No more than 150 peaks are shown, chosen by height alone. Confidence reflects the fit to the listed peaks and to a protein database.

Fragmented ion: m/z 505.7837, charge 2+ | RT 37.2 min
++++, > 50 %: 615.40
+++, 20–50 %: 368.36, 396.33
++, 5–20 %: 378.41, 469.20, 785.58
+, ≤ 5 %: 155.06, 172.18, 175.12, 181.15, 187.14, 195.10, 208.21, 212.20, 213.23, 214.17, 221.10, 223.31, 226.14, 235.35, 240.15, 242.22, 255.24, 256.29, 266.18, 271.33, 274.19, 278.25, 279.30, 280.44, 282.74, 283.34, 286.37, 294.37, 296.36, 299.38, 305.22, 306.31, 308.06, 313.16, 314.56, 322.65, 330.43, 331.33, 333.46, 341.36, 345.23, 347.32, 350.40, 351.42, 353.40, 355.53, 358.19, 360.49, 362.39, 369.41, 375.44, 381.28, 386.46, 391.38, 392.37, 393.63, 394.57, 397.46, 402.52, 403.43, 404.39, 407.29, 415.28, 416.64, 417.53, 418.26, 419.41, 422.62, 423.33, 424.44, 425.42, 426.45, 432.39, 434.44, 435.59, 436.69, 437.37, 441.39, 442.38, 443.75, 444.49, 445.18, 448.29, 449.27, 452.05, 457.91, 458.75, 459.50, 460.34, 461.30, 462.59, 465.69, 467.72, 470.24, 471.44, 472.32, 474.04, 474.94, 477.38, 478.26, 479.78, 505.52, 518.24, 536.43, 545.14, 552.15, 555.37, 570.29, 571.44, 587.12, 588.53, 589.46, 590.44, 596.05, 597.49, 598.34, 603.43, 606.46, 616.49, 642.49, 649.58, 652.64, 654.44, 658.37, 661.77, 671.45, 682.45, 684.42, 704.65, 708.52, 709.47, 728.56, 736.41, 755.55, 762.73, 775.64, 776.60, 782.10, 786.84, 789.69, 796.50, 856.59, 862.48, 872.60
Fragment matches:
- y5, 461.30
- y7 +PG, 615.40
- y8 +I, 728.56
- y9 +G, 785.58
- y10 +A, 856.59
- y11^2 +P, 477.38
- b2 +GP, 155.06
- b3 +A, 226.14
- b4 +G, 283.34
- b5 +I, 396.33
- y7-H2O, 597.49
- b5-H2O, 378.41
- b10-H2O, 775.64
- a5, 368.36
- b5 iso1, 397.46
- y7-H2O iso1, 598.34
- y7 iso1, 616.49
- b10-H2O iso1, 776.60
Proposed peptide: GPAGIPGVSGAK
Match confidence: 0.99
Also possible: none
Modified residues: none; Chemical formula: C44H75N13O14; Calculated mass: 1009.5556 Da; Intensity explained: 56%

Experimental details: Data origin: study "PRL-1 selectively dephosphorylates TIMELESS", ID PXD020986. Sample from Drosophila melanogaster. Sample details: strain: S2; material: cells, immunoprecipitated gel band. The digest was prepared with trypsin. Mass spectrometer LTQ Orbitrap Elite, fragmentation CID. Low-resolution MS/MS; allow 0.5 m/z on fragment masses.